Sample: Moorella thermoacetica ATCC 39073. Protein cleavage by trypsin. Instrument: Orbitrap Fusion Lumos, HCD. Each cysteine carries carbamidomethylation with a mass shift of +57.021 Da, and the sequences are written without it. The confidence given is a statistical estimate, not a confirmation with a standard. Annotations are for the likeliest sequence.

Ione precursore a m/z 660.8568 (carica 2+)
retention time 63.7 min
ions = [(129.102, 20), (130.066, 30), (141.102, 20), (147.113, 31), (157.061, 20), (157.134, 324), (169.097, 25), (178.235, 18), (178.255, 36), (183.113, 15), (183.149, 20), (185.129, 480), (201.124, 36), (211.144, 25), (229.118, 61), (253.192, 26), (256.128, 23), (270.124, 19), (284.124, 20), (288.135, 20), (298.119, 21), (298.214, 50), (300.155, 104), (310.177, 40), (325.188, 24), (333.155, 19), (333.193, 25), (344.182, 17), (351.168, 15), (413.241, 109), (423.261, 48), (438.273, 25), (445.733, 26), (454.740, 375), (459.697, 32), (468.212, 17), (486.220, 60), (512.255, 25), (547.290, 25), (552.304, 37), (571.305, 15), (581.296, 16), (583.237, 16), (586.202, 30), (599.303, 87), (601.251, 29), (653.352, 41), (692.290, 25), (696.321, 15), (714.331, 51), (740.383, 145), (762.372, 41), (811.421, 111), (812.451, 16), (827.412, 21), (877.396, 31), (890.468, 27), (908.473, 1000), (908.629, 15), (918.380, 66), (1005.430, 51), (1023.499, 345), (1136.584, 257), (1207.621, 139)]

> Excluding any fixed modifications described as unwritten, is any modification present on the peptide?
Nope.

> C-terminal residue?
Lysine (K).

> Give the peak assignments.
{"147.113": "y1", "310.177": "y2", "423.261": "y3", "552.304": "y4", "653.352": "y5", "740.383": "y6", "811.421": "y7", "908.473": "y8", "454.740": "y8(2+)", "1023.499": "y9", "512.255": "y9(2+)", "1136.584": "y10", "1207.621": "y11", "185.129": "b2", "298.214": "b3", "413.241": "b4", "129.102": "y1-H2O", "890.468": "y8-H2O", "445.733": "y8-H2O(2+)", "157.134": "a2", "141.102": "internal PA-CO", "169.097": "internal PA", "201.124": "internal LD-CO", "229.118": "internal LD", "256.128": "internal PAS", "284.124": "internal DPA", "300.155": "internal ALD", "344.182": "internal TEL", "486.220": "internal PASTE", "599.303": "internal PASTEL"}

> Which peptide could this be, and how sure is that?
IALDPASTELYK - 0.99

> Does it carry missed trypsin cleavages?
There are none.

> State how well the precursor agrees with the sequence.
The error is +1.3 ppm, given a calculated m/z of 660.8559.

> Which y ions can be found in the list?
y1, y2, y3, y4, y5, y6, y7, y8, y9, y10 and y11.

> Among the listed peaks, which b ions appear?
b2, b3 and b4.